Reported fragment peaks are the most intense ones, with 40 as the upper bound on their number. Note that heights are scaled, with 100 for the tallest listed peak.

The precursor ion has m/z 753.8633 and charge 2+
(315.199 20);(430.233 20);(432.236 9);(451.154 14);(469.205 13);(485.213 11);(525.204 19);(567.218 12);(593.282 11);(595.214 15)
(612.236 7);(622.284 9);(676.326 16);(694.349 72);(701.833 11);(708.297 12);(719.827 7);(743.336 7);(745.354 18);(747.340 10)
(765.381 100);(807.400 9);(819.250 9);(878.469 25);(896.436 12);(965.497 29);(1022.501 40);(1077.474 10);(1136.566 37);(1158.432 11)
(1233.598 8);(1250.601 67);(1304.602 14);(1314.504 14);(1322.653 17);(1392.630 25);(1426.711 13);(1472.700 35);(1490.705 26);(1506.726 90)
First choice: NAANNGSIATYDPAK
Probability: 99%
Modifications: none; Chemical formula: C63H99N19O24; Intensity explained: 68%; Bonds covered: 10 of 14; Observed mass: 1505.712 Da; Stretches of unproven order: N1-A3, P13-K15
Ion assignments: 315.199 = y3+ +PAK, 430.233 = y4+ +D, 593.282 = y5+ +Y, 694.349 = y6+ +T, 765.381 = y7+ +A, 878.469 = y8+ +I, 965.497 = y9+ +S, 1022.501 = y10+ +G, 1136.566 = y11+ +N, 1250.601 = y12+ +N, 485.213 = b5+, 676.326 = y6-H2O+, 1233.598 = y12-NH3+, 1304.602 = y13-NH3+, 525.204 = b6-NH3+, 612.236 = b7-NH3+, 896.436 = b10-H2O+, 745.354 = precursor-NH3++, 1506.726 = precursor+

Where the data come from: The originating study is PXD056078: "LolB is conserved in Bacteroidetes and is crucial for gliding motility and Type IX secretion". Sampled organism(s): Flavobacterium johnsoniae. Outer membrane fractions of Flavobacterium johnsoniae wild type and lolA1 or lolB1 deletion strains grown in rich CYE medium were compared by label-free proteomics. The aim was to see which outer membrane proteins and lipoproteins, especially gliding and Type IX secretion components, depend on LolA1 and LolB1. The peptides result from digestion with trypsin. Acquired on timsTOF Pro.